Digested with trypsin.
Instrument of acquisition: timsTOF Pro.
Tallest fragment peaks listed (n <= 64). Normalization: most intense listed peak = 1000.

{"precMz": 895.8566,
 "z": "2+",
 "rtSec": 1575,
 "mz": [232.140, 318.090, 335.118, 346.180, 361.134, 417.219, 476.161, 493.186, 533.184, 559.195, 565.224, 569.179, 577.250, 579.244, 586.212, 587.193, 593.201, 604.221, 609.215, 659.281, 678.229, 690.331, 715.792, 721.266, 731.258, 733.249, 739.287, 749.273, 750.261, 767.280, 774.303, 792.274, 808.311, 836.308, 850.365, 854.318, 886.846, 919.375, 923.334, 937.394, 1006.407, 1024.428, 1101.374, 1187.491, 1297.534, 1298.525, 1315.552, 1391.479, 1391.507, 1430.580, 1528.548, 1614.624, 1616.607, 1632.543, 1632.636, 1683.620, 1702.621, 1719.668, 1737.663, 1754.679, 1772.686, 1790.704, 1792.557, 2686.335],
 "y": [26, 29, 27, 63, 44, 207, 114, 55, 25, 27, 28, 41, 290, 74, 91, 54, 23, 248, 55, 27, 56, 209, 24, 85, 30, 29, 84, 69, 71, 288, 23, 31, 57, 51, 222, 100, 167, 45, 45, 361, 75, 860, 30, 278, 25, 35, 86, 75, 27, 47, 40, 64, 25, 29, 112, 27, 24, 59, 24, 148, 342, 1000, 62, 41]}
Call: ASSDDQYSSC(cam)LC(cam)ANGR
Estimated probability: 99%
Modifications: carbamidomethylation on C10 and carbamidomethylation on C12; Theoretical neutral mass: 1789.6996 Da; Intensity explained: 80%
Peaks accounted for: 232.140: y2, 346.180: y3, 417.219: y4, 577.250: y5, 690.331: y6, 850.365: y7, 937.394: y8, 1024.428: y9, 1187.491: y10, 1315.552: y11, 1430.580: y12, 715.792: y12++, 1632.636: y14, 1719.668: y15, 361.134: b4, 476.161: b5, 604.221: b6, 767.280: b7, 854.318: b8, 1101.374: b10, 1616.607: b15, 919.375: y8-H2O, 1006.407: y9-H2O, 1297.534: y11-H2O, 1298.525: y11-NH3, 1614.624: y14-H2O, 808.311: y14-NH3++, 1702.621: y15-NH3, 586.212: b6-H2O, 587.193: b6-NH3, 749.273: b7-H2O, 750.261: b7-NH3, 836.308: b8-H2O, 923.334: b9-H2O, 739.287: a7, 886.846: prec-H2O++, 1790.704: prec, 318.090: internal-SDD